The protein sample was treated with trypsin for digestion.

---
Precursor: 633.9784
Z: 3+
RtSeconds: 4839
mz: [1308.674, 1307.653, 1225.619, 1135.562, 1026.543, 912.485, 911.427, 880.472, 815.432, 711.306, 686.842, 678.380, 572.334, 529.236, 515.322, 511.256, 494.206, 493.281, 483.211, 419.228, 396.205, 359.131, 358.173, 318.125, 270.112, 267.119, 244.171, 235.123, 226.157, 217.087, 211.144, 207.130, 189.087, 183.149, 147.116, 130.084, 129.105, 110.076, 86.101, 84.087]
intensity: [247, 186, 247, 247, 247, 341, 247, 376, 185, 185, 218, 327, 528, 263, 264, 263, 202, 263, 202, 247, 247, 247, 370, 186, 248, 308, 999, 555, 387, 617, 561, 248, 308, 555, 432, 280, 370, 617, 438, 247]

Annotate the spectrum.
y5 (515.32), y6 +Y (678.38), y7 +H (815.43), y8 +P (912.49), y9 +N (1026.54), y11 +AQ (1225.62), y12++ +M(+15.99) (686.84), b3 +TDT (318.13), y1-NH3 (130.08), a2 (189.09)

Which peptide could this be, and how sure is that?
TDTPIM(+15.99)AQNPHYISAPK
Certainty: 0.99

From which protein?
NADH-quinone oxidoreductase subunit D (nuoD, O25853, Helicobacter pylori), residues 298 to 314.